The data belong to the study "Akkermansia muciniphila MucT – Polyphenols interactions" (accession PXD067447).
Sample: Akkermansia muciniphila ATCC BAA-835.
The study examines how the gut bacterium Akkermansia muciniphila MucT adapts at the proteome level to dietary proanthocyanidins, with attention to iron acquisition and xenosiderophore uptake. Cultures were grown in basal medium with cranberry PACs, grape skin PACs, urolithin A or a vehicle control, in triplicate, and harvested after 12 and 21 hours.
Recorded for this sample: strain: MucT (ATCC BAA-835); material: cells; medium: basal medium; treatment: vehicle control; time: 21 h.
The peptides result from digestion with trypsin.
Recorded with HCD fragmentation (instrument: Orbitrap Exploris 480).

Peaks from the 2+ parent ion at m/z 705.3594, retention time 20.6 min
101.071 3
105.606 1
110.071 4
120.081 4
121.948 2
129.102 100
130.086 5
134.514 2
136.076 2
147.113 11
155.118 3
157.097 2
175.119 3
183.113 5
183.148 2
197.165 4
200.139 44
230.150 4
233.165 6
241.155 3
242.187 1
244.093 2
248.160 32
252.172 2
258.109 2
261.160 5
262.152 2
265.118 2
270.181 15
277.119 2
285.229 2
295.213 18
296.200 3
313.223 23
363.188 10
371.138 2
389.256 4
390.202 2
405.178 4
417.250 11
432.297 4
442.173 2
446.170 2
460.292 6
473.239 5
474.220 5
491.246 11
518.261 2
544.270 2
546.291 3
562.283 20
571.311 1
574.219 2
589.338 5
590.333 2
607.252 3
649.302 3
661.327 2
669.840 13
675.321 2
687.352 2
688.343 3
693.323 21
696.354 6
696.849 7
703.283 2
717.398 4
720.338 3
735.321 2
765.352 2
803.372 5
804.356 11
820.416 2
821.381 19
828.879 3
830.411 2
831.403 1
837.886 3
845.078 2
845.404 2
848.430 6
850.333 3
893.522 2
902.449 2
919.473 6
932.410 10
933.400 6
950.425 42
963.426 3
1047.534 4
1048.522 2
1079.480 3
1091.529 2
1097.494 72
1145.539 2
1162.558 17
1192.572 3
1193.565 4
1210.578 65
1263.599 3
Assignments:
  147.113 y1
  248.160 y2
  363.188 y3
  491.246 y4
  562.283 y5
  693.323 y6
  821.381 y7
  950.425 y8
  1097.494 y9
  1210.578 y10
  669.840 y11 2+
  200.139 b2
  313.223 b3
  460.292 b4
  589.338 b5
  717.398 b6
  848.430 b7
  919.473 b8
  1047.534 b9
  1162.558 b10
  1263.599 b11
  129.102 y1-H2O
  130.086 y1-NH3
  230.150 y2-H2O
  473.239 y4-H2O
  474.220 y4-NH3
  544.270 y5-H2O
  803.372 y7-H2O
  804.356 y7-NH3
  932.410 y8-H2O
  933.400 y8-NH3
  1079.480 y9-H2O
  1192.572 y10-H2O
  661.327 y11-NH3 2+
  183.113 b2-NH3
  295.213 b3-H2O
  296.200 b3-NH3
  831.403 b7-NH3
  902.449 b8-NH3
  1145.539 b10-NH3
  285.229 a3
  432.297 a4
  696.354 precursor-H2O 2+
  696.849 precursor-NH3 2+
  233.165 int LF-CO
  242.187 int KL
  244.093 int QD
  258.109 int EQ
  261.160 int LF
  277.119 int FE
  389.256 int KLF
  390.202 int LFE
  405.178 int FEQ
  446.170 int MAQD
  518.261 int LFEQ
  101.071 imm. Q
  120.081 imm. F
  1193.565 y10-H2O isotope
Sequence: AKLFEQMAQDTK
Probability: 99%
Mods: none
Calculated monoisotopic mass: 1408.7021 Da
Precursor error: +1.6 ppm
Intensity explained: 85%
Cleavages seen: 11 of 11
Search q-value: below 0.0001
Taxon: Akkermansia muciniphila
Neutral mass: 1408.704 Da
Stretches of unproven order: none